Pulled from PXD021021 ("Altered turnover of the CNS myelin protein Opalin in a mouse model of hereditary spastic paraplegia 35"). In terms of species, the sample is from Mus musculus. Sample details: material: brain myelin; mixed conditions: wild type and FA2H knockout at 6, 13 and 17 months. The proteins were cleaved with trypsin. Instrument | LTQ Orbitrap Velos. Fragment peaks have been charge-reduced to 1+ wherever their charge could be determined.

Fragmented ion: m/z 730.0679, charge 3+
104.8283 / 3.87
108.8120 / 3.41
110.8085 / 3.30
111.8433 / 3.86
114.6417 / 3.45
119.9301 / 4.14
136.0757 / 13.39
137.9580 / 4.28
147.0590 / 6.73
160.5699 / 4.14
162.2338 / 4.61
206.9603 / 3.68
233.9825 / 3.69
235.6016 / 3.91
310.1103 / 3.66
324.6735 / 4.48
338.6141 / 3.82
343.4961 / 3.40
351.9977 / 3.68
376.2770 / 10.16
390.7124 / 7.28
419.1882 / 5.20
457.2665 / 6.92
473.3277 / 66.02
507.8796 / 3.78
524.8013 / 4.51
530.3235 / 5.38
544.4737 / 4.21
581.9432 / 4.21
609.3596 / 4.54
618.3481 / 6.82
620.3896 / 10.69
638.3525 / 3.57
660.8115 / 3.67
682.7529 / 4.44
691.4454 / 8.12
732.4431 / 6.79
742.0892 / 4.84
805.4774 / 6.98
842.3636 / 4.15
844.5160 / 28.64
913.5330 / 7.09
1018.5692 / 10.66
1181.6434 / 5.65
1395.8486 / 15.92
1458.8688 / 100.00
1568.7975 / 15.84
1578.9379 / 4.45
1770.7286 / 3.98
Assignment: [TMT6plex]-TC[Propionamide]LLIC[Propionamide]YTTNAFPK[TMT6plex]
Probability: 0.99
Formula: C94[13C]8H164N20[15N]2O26S2; Backbone bonds with an ion: 9 of 13; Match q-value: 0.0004; From protein: Rho-related GTP-binding protein RhoG (Rhog, P84096); Location: 17-30; Taxon: Mus musculus; Residues whose order the peaks leave open: T1-L3
Peak assignments: 136.08 (Y immonium); 376.28 (y1); 473.33 (y2); 618.35 (b3); 620.39 (y3); 691.45 (y4); 805.48 (y5); 844.52 (b5); 1018.57 (b6); 1181.64 (b7); 1568.80 (b11)